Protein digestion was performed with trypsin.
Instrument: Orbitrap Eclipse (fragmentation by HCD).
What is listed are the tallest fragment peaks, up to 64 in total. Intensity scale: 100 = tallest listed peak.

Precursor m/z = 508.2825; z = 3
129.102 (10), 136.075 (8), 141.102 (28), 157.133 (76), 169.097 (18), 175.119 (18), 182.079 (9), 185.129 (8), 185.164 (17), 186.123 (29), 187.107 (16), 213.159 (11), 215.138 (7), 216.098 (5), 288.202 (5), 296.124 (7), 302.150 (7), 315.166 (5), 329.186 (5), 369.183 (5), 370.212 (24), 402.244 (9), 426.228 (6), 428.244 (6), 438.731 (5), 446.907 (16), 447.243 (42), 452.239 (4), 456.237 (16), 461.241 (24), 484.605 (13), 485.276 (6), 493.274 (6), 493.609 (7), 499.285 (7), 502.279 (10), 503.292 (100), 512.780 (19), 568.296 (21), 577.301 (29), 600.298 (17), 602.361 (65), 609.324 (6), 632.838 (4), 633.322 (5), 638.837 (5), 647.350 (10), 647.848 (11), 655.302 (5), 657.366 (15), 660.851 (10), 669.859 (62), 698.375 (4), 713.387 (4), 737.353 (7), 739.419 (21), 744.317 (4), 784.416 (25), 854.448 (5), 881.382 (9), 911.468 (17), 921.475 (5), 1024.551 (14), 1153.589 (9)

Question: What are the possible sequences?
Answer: AIK(cam)ELGDHVTNLR, high

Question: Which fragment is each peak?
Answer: {"y4": 503.292, "a2": 157.133, "y5": 602.361, "y11++": 669.859, "y10++": 577.301, "b7": 784.416, "y6++": 370.212, "b8++": 461.241, "y6": 739.419, "y10-H2O++": 568.296, "y9++": 512.780, "y1": 175.119, "y8": 911.468, "y8++": 456.237, "y11+++": 446.907, "y9": 1024.551, "y12+++": 484.605, "precursor-H2O+++": 502.279, "y11-H2O++": 660.851, "y3": 402.244, "y10": 1153.589, "b2": 185.129, "b4": 499.285, "y2": 288.202, "b8": 921.475, "internal-TN": 216.098, "internal-K(cam)E": 315.166, "y7": 854.448, "b8-H2O++": 452.239}